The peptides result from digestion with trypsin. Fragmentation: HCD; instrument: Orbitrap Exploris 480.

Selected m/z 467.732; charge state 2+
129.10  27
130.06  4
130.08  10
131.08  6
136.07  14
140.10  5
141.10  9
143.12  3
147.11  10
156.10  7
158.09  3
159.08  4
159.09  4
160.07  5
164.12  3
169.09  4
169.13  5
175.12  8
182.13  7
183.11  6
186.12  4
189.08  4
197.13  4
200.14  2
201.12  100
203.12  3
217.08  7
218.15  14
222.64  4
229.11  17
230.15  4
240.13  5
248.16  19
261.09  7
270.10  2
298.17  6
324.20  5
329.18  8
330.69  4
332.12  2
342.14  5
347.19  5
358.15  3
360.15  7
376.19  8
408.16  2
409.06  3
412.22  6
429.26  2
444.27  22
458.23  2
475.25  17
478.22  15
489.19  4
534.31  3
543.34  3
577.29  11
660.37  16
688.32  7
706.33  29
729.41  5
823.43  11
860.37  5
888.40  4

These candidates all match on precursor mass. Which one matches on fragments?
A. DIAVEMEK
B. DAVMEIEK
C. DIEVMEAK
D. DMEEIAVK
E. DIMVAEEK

C. In terms of matched b and y ions, the counts are 3 for A, 1 for B, 7 for C, 1 for D and 4 for E.

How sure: very strong, 99%
Fragment annotation: 147.11: y1, 218.15: y2, 347.19: y3, 478.22: y4, 577.29: y5, 706.33: y6, 229.11: b2, 358.15: b3, 129.10: y1-H2O, 130.08: y1-NH3, 200.14: y2-H2O, 329.18: y3-H2O, 688.32: y6-H2O, 201.12: a2, 261.09: int(ME), 342.14: int(EVM-H2O), 360.15: int(EVM)
Probable co-eluting peptide: ASEEEKWVPVTK, charge 3, m/z 468.25; its peaks: 159.08: b2, 248.16: y2, 444.27: y4, 543.34: y5, 729.41: y6, 860.37: b7